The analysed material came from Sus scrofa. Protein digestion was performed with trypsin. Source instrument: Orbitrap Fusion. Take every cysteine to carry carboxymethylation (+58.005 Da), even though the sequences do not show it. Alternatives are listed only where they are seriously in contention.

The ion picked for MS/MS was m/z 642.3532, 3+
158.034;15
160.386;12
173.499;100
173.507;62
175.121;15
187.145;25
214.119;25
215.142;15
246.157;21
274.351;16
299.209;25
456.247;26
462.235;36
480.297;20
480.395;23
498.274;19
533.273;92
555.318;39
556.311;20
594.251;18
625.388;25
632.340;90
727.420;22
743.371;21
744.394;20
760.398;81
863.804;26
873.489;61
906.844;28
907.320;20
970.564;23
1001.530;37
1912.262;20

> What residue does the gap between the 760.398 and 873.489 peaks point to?
Peak-to-peak difference 113.091; matches leucine or isoleucine (L/I), residue mass 113.084.

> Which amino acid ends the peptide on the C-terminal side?
R (arginine).

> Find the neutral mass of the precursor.
That works out to 1924.038 Da: (m/z − 1.00728) × 3.

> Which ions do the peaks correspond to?
175.121 y1
214.119 b3
246.157 y2
456.247 b5
462.235 y4
498.274 LQQQ internal
533.273 y5
555.318 b6
632.340 y6
743.371 y7-17
760.398 y7
873.489 y8
1001.530 y9

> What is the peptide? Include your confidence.
AAALEVLQQQLQVASEAR
Estimated probability: 99%
Other contenders: nothing close